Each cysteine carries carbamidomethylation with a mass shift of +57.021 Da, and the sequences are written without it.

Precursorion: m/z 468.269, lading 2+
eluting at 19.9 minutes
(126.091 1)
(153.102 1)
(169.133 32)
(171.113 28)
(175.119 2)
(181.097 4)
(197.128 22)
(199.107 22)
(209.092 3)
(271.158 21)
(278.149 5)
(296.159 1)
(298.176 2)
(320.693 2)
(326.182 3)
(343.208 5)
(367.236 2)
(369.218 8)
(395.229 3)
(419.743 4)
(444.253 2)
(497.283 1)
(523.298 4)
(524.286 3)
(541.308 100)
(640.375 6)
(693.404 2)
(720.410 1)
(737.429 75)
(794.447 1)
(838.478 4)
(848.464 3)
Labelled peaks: 175.119 is y1, 343.208 is y3, 444.253 is y4, 541.308 is y5, 271.158 is y5 2+, 640.375 is y6, 320.693 is y6 2+, 737.429 is y7, 369.218 is y7 2+, 838.478 is y8, 419.743 is y8 2+, 199.107 is b2, 296.159 is b3, 395.229 is b4, 326.182 is y3-NH3, 523.298 is y5-H2O, 524.286 is y5-NH3, 181.097 is b2-H2O, 278.149 is b3-H2O, 171.113 is a2, 367.236 is a4, 169.133 is internal PV-CO, 197.128 is internal PV, 298.176 is internal TPV
Best candidate: PTPVPTPAR
Estimated confidence: 0.99
PTMs: none
Share of listed intensity explained: 97%
Precursor neutral mass: 934.523 Da
Cleavage: one end was not made by the enzyme
Order taken from the database: P7-A8

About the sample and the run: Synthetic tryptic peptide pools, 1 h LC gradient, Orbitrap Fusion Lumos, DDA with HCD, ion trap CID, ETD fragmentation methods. The sample: run type: standard; material: synthetic tryptic peptide pool. Tandem mass spectra were obtained by HCD. The sample consists of synthetic peptides.